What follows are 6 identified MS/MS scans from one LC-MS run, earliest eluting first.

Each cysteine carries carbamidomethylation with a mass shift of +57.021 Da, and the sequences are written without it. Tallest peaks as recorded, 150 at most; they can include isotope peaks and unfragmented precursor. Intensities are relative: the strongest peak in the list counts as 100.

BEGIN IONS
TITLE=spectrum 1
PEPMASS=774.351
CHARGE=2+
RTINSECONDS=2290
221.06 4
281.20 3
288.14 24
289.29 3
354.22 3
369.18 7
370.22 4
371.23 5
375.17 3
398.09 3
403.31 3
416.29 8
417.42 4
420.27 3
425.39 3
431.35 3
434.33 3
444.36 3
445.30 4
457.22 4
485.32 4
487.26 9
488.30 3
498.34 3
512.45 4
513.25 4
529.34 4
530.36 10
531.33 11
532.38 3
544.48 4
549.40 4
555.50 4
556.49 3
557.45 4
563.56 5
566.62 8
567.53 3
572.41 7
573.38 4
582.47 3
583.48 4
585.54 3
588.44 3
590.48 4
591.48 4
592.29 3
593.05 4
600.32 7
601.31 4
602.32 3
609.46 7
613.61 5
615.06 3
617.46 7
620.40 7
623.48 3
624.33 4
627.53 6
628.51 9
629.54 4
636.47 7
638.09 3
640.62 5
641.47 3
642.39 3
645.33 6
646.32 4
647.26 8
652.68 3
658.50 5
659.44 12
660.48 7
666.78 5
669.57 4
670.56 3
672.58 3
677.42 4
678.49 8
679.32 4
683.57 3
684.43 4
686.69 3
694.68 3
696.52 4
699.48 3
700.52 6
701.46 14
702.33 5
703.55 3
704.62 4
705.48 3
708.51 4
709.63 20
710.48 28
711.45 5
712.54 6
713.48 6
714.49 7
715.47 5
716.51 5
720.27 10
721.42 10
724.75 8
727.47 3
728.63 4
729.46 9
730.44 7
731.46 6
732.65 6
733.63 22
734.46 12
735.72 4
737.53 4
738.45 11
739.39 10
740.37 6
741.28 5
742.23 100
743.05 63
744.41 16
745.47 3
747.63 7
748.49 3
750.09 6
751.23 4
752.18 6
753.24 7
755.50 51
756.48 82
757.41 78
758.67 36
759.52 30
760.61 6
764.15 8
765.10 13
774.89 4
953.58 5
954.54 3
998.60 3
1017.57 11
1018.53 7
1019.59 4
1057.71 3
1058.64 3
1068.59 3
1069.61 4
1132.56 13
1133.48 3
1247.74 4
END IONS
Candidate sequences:
  KTAN[Deamidated]DM[Oxidation]IHAENMR, probability 0.90
Bonds covered: 7 of 12
Order not shown by the fragments: T2-N4, M6-I7, N11-R13
Ion assignments:
  757.41 y6+
  710.48 y12++
  288.14 y2-H2O+
  701.46 y12-H2O++
  1132.56 y9+
  531.33 b5+
  1017.57 y8+
  416.29 b4+
  620.40 y5+
  1018.53 y8+ iso1
  549.40 y4+
  1133.48 y9+ iso1
  420.27 y3+

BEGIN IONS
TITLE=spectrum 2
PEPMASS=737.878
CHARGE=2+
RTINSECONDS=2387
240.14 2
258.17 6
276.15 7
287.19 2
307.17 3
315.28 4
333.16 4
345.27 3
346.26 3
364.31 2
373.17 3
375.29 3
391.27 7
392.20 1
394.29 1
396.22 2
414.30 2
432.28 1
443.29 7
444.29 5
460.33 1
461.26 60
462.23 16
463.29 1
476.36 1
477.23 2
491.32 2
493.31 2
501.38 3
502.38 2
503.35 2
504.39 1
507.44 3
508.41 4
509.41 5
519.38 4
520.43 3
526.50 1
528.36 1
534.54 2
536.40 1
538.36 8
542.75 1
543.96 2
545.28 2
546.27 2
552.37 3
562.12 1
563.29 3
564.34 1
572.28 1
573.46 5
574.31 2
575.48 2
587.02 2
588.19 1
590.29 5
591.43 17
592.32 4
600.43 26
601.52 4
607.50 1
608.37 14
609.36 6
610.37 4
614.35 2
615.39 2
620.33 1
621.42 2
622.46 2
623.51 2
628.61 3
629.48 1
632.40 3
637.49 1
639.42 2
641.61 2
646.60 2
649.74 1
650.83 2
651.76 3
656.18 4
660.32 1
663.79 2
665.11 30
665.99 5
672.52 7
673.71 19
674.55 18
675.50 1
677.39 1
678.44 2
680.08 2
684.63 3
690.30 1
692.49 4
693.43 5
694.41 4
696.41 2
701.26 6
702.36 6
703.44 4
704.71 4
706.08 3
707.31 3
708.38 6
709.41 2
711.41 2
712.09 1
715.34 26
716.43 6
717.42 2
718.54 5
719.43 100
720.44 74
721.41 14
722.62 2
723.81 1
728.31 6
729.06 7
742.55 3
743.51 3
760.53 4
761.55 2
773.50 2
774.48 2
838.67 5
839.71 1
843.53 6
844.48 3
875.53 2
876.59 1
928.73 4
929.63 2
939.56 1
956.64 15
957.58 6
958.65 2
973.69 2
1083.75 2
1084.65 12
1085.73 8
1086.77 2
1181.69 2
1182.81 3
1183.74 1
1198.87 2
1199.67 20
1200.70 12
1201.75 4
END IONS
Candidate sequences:
  RGSIGEN[Deamidated]QIKDEK, probability 0.95
Bonds covered: 7 of 12
Order not shown by the fragments: R1-E6
Ion assignments:
  665.11 b12++
  600.43 b6+
  715.34 b7+
  1199.67 b11+
  591.43 b11-H2O++
  956.64 b9+
  1084.65 b10+
  1200.70 b11+ iso1
  1085.73 b10+ iso1
  443.29 a5+
  276.15 y2+
  391.27 y3+
  957.58 b9+ iso1
  716.43 b7+ iso1
  843.53 b8+
  258.17 y2-H2O+
  601.52 b6+ iso1
  760.53 y6+
  519.38 y4+
  743.51 y6-NH3+
  501.38 y4-H2O+
  844.48 b8+ iso1
  632.40 y5+
  742.55 y6-H2O+
  875.53 y7+
  761.55 y6+ iso1
  392.20 y3+ iso1
  876.59 y7+ iso1

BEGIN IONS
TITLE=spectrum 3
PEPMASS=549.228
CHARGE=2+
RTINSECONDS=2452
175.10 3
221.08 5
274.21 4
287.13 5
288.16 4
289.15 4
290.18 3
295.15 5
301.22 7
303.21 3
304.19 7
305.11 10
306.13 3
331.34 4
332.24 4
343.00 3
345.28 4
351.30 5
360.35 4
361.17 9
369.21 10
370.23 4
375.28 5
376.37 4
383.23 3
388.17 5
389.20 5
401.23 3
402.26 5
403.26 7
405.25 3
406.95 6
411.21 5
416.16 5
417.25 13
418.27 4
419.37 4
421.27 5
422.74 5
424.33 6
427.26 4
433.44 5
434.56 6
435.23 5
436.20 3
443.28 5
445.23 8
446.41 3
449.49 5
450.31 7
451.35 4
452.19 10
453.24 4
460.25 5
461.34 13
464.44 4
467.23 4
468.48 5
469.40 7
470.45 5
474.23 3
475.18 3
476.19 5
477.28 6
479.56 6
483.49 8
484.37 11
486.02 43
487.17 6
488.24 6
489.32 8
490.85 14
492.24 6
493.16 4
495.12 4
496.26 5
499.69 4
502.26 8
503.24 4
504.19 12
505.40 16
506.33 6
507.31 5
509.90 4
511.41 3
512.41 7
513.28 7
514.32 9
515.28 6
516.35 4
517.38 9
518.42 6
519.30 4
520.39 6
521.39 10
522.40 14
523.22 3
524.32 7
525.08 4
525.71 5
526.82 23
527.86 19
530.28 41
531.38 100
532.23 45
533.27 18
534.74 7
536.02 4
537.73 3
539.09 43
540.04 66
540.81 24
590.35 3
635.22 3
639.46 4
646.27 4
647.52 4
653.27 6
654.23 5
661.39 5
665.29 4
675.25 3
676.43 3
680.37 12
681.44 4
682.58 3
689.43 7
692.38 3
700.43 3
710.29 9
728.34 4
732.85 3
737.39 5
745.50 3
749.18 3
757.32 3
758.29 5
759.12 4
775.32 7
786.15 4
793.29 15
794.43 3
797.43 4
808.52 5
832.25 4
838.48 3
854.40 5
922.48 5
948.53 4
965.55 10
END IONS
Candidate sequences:
  SVGGSGGGSFGDN, probability 0.99
Bonds covered: 8 of 12
Cleavage: one end was not made by the enzyme
Order not shown by the fragments: S1-G4, G11-D12
Ion assignments:
  540.04 precursor-H2O++
  539.09 y5+
  793.29 b10+
  417.25 a6+
  305.11 y3+
  452.19 y4+
  965.55 b12+
  710.29 y8+
  502.26 b7+
  445.23 b6+
  301.22 b4+
  653.27 y7+
  388.17 b5+
  646.27 b9+
  453.24 y4+ iso1
  794.43 b10+ iso1
  446.41 b6+ iso1

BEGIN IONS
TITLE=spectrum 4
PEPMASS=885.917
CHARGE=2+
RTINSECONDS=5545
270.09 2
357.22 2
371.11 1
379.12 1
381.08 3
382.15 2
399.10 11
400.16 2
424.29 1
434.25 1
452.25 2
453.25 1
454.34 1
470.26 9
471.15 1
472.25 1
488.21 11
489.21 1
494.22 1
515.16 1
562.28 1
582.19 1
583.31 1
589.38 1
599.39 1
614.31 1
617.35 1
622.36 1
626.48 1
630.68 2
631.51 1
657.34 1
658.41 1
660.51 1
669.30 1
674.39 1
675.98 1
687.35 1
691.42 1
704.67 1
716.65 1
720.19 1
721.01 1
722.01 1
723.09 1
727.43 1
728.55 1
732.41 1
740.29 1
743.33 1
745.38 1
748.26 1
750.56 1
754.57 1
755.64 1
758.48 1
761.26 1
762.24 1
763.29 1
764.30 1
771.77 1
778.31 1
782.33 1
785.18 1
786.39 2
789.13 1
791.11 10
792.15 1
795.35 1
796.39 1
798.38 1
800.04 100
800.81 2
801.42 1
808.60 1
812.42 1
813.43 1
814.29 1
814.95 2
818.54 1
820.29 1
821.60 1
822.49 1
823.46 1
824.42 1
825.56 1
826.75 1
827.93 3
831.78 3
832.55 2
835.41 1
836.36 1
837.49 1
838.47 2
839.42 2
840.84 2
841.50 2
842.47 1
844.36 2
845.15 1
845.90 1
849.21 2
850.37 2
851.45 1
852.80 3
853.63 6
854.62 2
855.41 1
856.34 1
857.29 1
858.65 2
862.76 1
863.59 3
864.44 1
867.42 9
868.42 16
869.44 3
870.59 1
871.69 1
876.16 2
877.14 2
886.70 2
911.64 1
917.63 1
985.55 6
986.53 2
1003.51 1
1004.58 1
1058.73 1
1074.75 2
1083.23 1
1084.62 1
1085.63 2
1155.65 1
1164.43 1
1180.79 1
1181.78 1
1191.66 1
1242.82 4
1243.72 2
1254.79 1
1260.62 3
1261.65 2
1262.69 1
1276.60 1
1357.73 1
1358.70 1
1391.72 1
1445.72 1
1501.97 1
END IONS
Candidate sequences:
  TAPGSDSAVFFEQGTTR, probability 0.99
Bonds covered: 4 of 16
Cleavage: one end was not made by the enzyme
Order not shown by the fragments: T1-A2, G4-D6, S7-V9, F10-R17
Ion assignments:
  800.04 y15++
  791.11 y15-H2O++
  985.55 y8+
  1242.82 y11+
  877.14 precursor-H2O++
  986.53 y8+ iso1
  1243.72 y11+ iso1
  270.09 b3+

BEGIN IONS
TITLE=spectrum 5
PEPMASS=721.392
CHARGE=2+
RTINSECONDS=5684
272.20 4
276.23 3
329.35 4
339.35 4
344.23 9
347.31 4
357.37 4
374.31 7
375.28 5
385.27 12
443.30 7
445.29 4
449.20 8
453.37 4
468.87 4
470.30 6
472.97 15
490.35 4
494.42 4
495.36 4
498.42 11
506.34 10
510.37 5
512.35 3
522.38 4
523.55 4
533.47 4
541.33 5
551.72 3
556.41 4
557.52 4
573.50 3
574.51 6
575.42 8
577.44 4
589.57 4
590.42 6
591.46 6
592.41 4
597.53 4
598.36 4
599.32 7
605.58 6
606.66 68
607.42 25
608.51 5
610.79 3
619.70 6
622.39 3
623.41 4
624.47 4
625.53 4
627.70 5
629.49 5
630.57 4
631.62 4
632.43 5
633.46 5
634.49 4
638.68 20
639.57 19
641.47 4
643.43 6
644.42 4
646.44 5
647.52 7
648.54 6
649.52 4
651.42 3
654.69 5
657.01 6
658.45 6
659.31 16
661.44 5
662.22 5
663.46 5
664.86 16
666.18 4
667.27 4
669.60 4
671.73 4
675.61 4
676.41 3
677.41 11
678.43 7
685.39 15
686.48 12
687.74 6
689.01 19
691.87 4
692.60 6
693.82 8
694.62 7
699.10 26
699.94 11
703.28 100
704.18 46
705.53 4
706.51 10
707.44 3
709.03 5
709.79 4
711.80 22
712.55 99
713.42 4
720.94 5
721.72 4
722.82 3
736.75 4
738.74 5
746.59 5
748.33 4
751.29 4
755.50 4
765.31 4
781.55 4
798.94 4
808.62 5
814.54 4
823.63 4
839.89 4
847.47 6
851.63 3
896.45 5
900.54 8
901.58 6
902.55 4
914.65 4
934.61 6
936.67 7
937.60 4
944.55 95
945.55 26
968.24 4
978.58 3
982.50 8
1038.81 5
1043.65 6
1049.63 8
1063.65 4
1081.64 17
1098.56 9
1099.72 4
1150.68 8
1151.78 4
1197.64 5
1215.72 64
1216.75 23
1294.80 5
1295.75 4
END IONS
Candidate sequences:
  IIDGVPVEITEKE, probability 0.99
Bonds covered: 9 of 12
Cleavage: one end was not made by the enzyme
Order not shown by the fragments: D3-G4, V7-E8, T10-E11
Ion assignments:
  712.55 precursor-H2O++
  944.55 y8+
  1215.72 y11+
  945.55 y8+ iso1
  1216.75 y11+ iso1
  664.86 y12++
  472.97 y8++
  498.42 b5+
  506.34 y4+
  936.67 b9+
  1043.65 y9+
  847.47 y7+
  1294.80 b12+
  823.63 b8+
  577.44 b6-H2O+
  1295.75 b12+ iso1
  937.60 b9+ iso1
  276.23 y2+

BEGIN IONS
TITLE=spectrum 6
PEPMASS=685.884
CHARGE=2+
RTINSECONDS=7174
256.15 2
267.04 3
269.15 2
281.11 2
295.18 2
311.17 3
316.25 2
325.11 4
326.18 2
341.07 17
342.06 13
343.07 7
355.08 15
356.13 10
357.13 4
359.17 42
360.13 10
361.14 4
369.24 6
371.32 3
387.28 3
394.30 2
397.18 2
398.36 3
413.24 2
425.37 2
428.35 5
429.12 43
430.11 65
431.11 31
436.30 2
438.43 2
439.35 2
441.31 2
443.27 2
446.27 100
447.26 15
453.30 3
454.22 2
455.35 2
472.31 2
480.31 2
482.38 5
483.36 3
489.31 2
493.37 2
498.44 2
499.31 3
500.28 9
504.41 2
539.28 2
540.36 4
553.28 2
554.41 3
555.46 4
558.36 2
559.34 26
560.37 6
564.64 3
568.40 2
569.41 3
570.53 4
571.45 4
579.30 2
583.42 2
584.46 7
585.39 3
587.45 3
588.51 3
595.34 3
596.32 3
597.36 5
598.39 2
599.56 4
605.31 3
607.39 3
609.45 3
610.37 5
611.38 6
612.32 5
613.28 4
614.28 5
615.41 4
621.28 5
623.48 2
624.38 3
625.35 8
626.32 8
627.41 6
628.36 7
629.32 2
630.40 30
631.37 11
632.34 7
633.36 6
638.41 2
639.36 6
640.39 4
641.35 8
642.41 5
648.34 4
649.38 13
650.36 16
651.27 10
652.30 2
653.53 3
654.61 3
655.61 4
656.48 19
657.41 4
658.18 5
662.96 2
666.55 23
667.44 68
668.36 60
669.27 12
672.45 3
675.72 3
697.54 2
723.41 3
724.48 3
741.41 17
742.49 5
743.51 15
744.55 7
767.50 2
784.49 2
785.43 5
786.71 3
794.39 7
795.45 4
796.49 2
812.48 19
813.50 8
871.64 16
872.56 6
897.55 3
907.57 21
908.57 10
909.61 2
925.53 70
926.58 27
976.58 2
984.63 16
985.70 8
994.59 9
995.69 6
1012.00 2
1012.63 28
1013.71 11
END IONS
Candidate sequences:
  N[Deamidated]GTILQLAISPSR, probability 0.99
Bonds covered: 7 of 12
Order not shown by the fragments: N1-I4, P11-R13
Ion assignments:
  446.27 y4+
  925.53 b9+
  359.17 y3+
  630.40 y6+
  1012.63 b10+
  926.58 b9+ iso1
  559.34 y5+
  907.57 b9-H2O+
  812.48 b8+
  741.41 b7+
  871.64 y8+
  984.63 y9+
  743.51 y7+
  447.26 y4+ iso1
  1013.71 b10+ iso1
  631.37 y6+ iso1
  360.13 y3+ iso1
  500.28 b5+
  994.59 b10-H2O+
  813.50 b8+ iso1
  985.70 y9+ iso1
  744.55 y7+ iso1
  872.56 y8+ iso1
  611.38 b6-NH3+
  560.37 y5+ iso1
  995.69 b10-H2O+ iso1
  369.24 b4-H2O+
  610.37 b6-H2O+
  742.49 b7+ iso1
  387.28 b4+
  723.41 b7-H2O+
  256.15 b3-H2O+
  472.31 a5+

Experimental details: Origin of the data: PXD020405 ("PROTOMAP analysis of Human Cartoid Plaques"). organism=Homo sapiens. The study compares the proteome of ruptured (ulcerated) regions of human carotid atherosclerotic plaques with stable plaque tissue from the same specimens, using the PROTOMAP approach. Sample details: material: carotid atherosclerotic plaque tissue; clinical group: carotid atherosclerosis; method: SDS-PAGE in-gel tryptic digest, label-free LC-MS/MS; fraction: gel band 7. The peptides come from proteins digested with trypsin. Fragmentation type: CID. Fragments were measured at unit resolution, so match them within 0.5 m/z.